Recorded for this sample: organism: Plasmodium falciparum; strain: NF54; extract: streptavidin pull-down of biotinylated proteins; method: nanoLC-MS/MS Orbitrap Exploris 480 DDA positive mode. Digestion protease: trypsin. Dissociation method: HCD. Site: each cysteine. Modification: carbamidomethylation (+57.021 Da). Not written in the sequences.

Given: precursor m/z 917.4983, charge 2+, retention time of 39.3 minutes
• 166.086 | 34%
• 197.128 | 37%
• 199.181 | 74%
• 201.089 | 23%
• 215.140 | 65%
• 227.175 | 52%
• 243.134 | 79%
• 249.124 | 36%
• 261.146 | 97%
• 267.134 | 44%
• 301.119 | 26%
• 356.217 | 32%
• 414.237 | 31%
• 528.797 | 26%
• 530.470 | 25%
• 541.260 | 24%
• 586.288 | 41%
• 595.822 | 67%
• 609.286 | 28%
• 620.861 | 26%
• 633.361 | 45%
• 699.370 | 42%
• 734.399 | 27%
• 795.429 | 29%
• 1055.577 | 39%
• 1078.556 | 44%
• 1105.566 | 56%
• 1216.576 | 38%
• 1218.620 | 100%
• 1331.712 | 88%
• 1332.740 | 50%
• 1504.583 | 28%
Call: ILTQNEIKDYLIEIE (0.90)
Mods: none; Molecular formula: C83H136N18O28; Error: +2.7 ppm; Share of listed intensity explained: 50%; Backbone bonds with an ion: 6 of 14; Measured neutral mass: 1832.982 Da
Annotated peaks: 261.146 y2 +IE, 227.175 b2 +IL, 699.370 b6, 1055.577 b9 +IKD, 1218.620 b10 +Y, 1331.712 b11 +L, 243.134 y2-H2O, 795.429 b7-NH3, 199.181 a2, 197.128 LT-H2O internal, 215.140 LT internal, 356.217 LIE internal